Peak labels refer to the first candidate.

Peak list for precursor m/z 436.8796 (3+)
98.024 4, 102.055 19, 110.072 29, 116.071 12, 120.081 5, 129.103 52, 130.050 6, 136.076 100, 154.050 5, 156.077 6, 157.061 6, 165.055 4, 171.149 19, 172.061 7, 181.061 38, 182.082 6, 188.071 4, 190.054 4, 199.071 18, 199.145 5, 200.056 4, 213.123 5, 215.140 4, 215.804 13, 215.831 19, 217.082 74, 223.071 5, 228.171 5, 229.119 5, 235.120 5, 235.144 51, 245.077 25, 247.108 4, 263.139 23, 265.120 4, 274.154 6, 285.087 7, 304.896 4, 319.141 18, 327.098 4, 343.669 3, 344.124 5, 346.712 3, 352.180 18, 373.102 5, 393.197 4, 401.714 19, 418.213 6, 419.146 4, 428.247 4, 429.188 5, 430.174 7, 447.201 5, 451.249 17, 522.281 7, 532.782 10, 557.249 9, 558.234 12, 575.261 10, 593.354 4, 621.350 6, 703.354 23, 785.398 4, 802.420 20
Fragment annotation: 182.082 -> y1 +Y | 319.141 -> y2 +H | 447.201 -> y3 +Q | 575.261 -> y4 +Q | 703.354 -> y5 +K | 352.180 -> y5++ | 802.420 -> y6 +V | 401.714 -> y6++ | 451.249 -> y7++ +V | 532.782 -> y8++ +Y | 245.077 -> b2 +DE | 429.188 -> y3-H2O | 430.174 -> y3-NH3 | 557.249 -> y4-H2O | 558.234 -> y4-NH3 | 343.669 -> y5-NH3++ | 785.398 -> y6-NH3 | 217.082 -> a2 | 171.149 -> int VV-CO | 199.145 -> int VV | 228.171 -> int VK | 235.144 -> int YV-CO | 263.139 -> int YV | 522.281 -> int KQQH | 102.055 -> imm. E | 110.072 -> imm. H | 136.076 -> imm. Y
Possible sequences:
  DEYVVKQQHY (confidence 99%)
Modifications: none; Calculated mass: 1307.6146 Da; Mass error: +1.8 ppm; Explained intensity: 65%; Taxon: Hermetia illucens; Order not shown by the fragments: D1-E2

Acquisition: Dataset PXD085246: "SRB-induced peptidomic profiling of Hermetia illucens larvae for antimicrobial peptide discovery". Organism: Hermetia illucens. Sample conditions: material: whole larvae; time: fifth-instar larvae, 24 h after challenge; treatment: untreated control; extract: 8 M urea lysate, ultrafiltration filtrate (peptides). No protease was added before measurement. Acquisition details: instrument Q Exactive HF-X, fragmentation HCD.